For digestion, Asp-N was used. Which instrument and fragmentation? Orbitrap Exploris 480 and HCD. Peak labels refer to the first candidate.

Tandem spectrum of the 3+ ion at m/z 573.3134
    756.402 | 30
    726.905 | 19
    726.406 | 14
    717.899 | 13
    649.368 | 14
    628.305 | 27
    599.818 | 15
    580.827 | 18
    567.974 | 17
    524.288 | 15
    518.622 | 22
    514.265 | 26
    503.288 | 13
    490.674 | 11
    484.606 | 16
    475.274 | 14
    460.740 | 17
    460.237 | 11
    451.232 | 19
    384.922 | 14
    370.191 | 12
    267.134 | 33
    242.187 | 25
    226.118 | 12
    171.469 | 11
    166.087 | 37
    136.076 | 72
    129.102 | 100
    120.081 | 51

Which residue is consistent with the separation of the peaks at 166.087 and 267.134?
The gap amounts to 101.047; the matching residue is threonine (T) at residue mass 101.048.

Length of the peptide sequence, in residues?
A total of 13 residues.

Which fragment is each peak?
imm. F at 120.081; imm. Y at 136.076; y1 at 166.087; int. KL at 242.187; y2 at 267.134; b6-NH3(2+) at 370.191; b7-H2O(2+) at 451.232; b7(2+) at 460.237; b4 at 514.265; b8(2+) at 524.288; b9(2+) at 580.827; b5 at 628.305; b11-NH3(2+) at 717.899; b11(2+) at 726.406; b11(2+) isotope at 726.905; b6 at 756.402

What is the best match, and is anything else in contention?
  DRIENKYKLKYTF	very strong, 99%

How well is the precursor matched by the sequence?
m/z (calc) = 573.3139; error = -0.9 ppm.

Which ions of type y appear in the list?
y1 and y2.

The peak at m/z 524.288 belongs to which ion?
That's b8(2+) at m/z 524.288, in other words the first 8 residues (DRIENKYK), charge 2+.